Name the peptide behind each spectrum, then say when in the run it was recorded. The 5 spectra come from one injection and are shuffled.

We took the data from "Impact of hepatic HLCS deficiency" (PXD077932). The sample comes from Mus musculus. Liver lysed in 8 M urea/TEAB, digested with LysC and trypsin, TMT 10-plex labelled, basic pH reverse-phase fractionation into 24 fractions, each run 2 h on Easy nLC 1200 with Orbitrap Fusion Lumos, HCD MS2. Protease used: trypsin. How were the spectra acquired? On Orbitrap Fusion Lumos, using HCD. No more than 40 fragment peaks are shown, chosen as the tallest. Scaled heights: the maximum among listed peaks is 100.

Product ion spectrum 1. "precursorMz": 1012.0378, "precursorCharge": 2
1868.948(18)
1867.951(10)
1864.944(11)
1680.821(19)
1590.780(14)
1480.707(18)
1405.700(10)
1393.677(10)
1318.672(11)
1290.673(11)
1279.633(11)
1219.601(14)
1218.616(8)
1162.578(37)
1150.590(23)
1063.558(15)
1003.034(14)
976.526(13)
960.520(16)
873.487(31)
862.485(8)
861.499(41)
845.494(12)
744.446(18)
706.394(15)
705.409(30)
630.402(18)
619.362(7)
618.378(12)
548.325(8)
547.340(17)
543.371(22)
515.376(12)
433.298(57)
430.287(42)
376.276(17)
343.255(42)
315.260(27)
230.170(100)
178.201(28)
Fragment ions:
- 376.28: y1
- 433.30: y2
- 547.34: y3
- 618.38: y4
- 705.41: y5
- 861.50: y7
- 976.53: y8
- 1063.56: y9
- 1150.59: y10
- 1279.63: y11
- 1393.68: y12
- 1480.71: y13
- 1680.82: y15
- 343.26: b1
- 430.29: b2
- 543.37: b3
- 630.40: b4
- 744.45: b5
- 873.49: b6
- 960.52: b7
- 1162.58: b9
- 1219.60: b10
- 1318.67: b11
- 1405.70: b12
- 1590.78: b14
- 315.26: a1
- 515.38: a3
- 845.49: a6
- 1290.67: a11
- 1003.03: prec-18(2+)
- 230.17: tag ion
Matches:
- [TMT6plex]-ISLSNESSN[Deamidated]GVSANGK[TMT6plex] (high, 99%)
Retention time: 48.4 min

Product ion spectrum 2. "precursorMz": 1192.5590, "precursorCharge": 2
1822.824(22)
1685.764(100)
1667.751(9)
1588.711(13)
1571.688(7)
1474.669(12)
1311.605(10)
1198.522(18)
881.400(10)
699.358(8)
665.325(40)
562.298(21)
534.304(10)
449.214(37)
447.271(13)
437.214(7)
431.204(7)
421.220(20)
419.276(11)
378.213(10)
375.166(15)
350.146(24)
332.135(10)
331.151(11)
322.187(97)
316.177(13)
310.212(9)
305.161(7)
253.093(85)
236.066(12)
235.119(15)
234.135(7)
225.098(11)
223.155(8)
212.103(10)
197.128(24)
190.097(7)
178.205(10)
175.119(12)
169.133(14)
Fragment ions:
- 175.12: y1
- 322.19: y2
- 437.21: y3
- 665.33: y5
- 881.40: y7
- 1198.52: y10
- 1311.61: y11
- 1474.67: y12
- 1588.71: y13
- 1685.76: y14
- 1822.82: y15
- 253.09: b2
- 350.15: b3
- 449.21: b4
- 562.30: b5
- 699.36: b6
- 305.16: y2-17
- 1571.69: y13-17
- 1667.75: y14-18
- 332.14: b3-18
- 431.20: b4-18
- 225.10: a2
- 421.22: a4
- 534.30: a5
- 169.13: int. PV-28
- 197.13: int. PV
- 212.10: int. PN
- 235.12: int. HP
- 310.21: int. PVI
- 375.17: int. PNY
- 447.27: int. HPVI
Matches:
- DHPVIHPNYLSTETDVEDFR (high, 99%)
Retention time: 54.4 min

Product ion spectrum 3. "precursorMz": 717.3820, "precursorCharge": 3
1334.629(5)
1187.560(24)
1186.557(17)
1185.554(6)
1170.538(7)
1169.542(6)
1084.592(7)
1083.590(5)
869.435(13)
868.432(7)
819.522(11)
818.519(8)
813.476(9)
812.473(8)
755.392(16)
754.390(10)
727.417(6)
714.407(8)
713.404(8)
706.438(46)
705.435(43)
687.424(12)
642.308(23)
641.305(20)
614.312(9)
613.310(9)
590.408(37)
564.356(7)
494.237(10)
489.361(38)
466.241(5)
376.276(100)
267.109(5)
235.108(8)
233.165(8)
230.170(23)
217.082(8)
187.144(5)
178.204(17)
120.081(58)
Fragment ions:
- 376.28: y1
- 489.36: y2
- 590.41: y3
- 705.44: y4
- 818.52: y5
- 494.24: b4
- 641.31: b5
- 754.39: b6
- 868.43: b7
- 1185.55: b10
- 687.42: y4-18
- 466.24: a4
- 613.31: a5
- 217.08: int. TD
- 267.11: int. EH
- 120.08: Imm-F
- 230.17: tag ion
Matches:
- LNEHFLNTTDFLDTIK[TMT6plex] (high, 99%)
Retention time: 66.8 min

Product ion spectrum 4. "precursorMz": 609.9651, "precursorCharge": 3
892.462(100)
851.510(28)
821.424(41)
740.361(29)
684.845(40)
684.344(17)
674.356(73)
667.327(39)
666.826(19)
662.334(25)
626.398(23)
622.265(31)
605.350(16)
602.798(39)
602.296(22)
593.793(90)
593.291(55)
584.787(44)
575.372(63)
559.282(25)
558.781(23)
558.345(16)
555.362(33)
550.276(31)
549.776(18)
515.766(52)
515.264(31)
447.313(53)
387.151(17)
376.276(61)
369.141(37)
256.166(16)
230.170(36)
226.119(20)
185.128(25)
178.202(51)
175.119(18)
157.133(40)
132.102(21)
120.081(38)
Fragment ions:
- 132.10: y1
- 674.36: b4
- 821.42: b5
- 892.46: b6
- 515.26: b7(2+)
- 558.78: b8(2+)
- 602.30: b9(2+)
- 185.13: y2-18
- 549.78: b8-18(2+)
- 593.29: b9-18(2+)
- 666.83: b10-18(2+)
- 120.08: Imm-F
- 230.17: tag ion
- 559.28: b8(2+)+i
Matches:
- [TMT6plex]-SIEDFAHSSFQM[Oxidation]AL (high, 99%)
Retention time: 66.3 min

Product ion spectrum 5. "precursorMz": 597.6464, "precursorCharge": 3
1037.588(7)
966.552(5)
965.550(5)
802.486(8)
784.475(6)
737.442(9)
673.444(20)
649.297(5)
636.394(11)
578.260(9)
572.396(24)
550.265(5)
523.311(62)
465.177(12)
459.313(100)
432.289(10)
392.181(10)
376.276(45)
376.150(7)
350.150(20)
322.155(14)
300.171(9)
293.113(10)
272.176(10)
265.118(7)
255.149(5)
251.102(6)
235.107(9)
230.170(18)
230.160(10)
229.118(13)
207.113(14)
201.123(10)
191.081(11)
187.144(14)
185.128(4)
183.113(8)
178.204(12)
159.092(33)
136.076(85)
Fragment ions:
- 376.28: y1
- 523.31: y2
- 636.39: y3
- 737.44: y4
- 229.12: b2
- 392.18: b3
- 578.26: b4
- 459.31: y2-64
- 572.40: y3-64
- 673.44: y4-64
- 802.49: y5-64
- 965.55: y6-64
- 201.12: a2
- 550.27: a4
- 185.13: int. LA
- 207.11: int. AY-28
- 235.11: int. AY
- 265.12: int. YE-28
- 272.18: int. WL-28
- 293.11: int. YE
- 300.17: int. WL
- 322.16: int. YW-28
- 350.15: int. YW
- 465.18: int. DYW
- 136.08: Imm-Y
- 159.09: Imm-W
- 230.17: tag ion
- 966.55: y6-64+i
Matches:
- LDYWLAYETIM[Oxidation]K[TMT6plex] (high, 99%)
Retention time: 68.0 min